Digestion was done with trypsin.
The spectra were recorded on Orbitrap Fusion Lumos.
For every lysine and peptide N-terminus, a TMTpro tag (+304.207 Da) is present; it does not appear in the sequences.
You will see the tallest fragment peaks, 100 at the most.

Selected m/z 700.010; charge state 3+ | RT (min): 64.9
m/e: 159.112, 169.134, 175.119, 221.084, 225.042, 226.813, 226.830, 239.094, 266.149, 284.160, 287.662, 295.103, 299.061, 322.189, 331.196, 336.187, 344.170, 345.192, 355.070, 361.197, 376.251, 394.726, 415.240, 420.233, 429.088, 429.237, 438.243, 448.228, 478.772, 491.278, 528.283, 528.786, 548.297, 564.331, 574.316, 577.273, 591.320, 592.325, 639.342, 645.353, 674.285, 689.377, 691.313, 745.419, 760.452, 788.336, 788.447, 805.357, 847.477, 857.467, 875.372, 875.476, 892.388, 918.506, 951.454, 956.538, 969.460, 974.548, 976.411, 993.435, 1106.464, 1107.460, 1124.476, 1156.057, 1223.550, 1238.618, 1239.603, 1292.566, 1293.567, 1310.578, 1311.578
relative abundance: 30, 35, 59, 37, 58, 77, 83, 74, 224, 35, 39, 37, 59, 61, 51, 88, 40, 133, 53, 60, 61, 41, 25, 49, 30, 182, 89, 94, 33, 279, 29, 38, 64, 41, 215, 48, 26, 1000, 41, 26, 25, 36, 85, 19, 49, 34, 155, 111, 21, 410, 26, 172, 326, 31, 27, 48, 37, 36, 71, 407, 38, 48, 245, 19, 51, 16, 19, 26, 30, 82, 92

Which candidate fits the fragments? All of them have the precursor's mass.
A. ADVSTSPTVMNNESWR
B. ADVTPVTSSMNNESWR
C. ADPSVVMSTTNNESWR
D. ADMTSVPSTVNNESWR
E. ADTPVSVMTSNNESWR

(E)
b and y ions that find a matching peak: 8 for A, 10 for B, 8 for C, 8 for D and 18 for E.

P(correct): 0.99
Interpreted peaks: 175.119: y1, 361.197: y2, 448.228: y3, 577.273: y4, 691.313: y5, 805.357: y6, 892.388: y7, 993.435: y8, 1124.476: y9, 1223.550: y10, 1310.578: y11, 376.251: b1, 491.278: b2, 592.325: b3, 689.377: b4, 788.447: b5, 875.476: b6, 974.548: b7, 344.170: y2-NH3, 674.285: y5-NH3, 788.336: y6-NH3, 976.411: y8-NH3, 1106.464: y9-H2O, 1107.460: y9-NH3, 1292.566: y11-H2O, 574.316: b3-H2O, 857.467: b6-H2O, 956.538: b7-H2O, 564.331: a3, 760.452: a5, 266.149: internal-PVS-H2O, 284.160: internal-PVS, 1293.567: y11-H2O M+1, 1311.578: y11 M+1